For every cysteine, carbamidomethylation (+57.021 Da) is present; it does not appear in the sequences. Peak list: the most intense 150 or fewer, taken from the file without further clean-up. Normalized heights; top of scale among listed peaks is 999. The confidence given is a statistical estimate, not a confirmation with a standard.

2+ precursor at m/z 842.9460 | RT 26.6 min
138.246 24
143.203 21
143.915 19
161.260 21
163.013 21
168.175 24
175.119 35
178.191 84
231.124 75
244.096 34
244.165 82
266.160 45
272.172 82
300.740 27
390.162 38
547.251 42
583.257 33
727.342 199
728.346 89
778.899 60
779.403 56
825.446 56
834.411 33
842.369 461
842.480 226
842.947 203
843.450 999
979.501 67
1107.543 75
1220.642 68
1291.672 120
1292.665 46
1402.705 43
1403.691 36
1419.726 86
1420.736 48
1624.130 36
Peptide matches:
* KHQALQAEIAGHEPR (99%)
Modified residues: none; Theoretical neutral mass: 1683.8805 Da; Error: -1.8 ppm; Observed mass: 1683.877 Da; Residues whose order the peaks leave open: A7-E13
Ion assignments: p++ at 842.947 | y12 at 1291.672 | y13 at 1419.726 | y2 at 272.172 | y10 at 1107.543 | y11 at 1220.642 | y9 at 979.501 | y14++ at 778.899 | y14++ isotope at 779.403 | y13 isotope at 1420.736 | y12 isotope at 1292.665 | b2 at 266.160 | y13-NH3 at 1402.705 | y1 at 175.119

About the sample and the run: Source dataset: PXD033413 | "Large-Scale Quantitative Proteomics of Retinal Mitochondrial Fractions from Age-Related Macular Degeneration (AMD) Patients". Derived from Homo sapiens. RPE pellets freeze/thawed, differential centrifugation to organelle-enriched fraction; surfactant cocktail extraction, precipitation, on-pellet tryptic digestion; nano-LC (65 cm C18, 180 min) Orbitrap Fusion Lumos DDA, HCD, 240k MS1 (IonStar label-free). Sample details: material: retinal pigment epithelium, organelle-enriched fraction; clinical group: early AMD (Minnesota Grading System stage 2). The proteins were cleaved with trypsin. Instrument used: Orbitrap Fusion Lumos.